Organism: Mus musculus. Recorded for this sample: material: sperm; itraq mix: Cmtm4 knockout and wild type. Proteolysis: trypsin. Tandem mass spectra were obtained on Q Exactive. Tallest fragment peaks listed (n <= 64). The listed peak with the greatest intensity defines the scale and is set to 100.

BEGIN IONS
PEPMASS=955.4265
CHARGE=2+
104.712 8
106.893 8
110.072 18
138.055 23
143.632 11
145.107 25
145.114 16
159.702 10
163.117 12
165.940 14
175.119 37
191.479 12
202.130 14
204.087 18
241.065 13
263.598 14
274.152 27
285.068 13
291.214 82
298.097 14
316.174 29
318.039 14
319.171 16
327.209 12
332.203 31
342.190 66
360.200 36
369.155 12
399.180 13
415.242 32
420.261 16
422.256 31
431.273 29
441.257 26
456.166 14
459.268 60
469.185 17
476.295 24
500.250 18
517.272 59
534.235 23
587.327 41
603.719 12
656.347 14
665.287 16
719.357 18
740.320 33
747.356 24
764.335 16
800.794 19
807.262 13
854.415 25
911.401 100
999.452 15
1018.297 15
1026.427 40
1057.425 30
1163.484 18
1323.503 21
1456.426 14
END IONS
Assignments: 110.072: H immonium, 175.119: y1, 202.130: b1, 298.097: internal C(+57.02)H, 319.171: y3, 332.203: a3, 342.190: b3-H2O, 360.200: b3, 431.273: a4, 441.257: b4-H2O, 459.268: b4, 500.250: y5-NH3, 517.272: y5, 587.327: b5, 719.357: a6, 747.356: b6, 764.335: y7, 911.401: y8, 999.452: b8, 1026.427: y9, 1163.484: y10, 1323.503: y11
Best match: (+144.10)-GGTVQC(+57.02)HDFSC(+57.02)PTGSR - very high, 99%
Formula: C74[13C]3H120N25[15N]O27S2
Calculated monoisotopic mass: 1908.8329 Da
Precursor mass error: +2.9 ppm
Matched intensity: 50%
Cleavages seen: 11 of 15
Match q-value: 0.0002
Observed mass: 1908.838 Da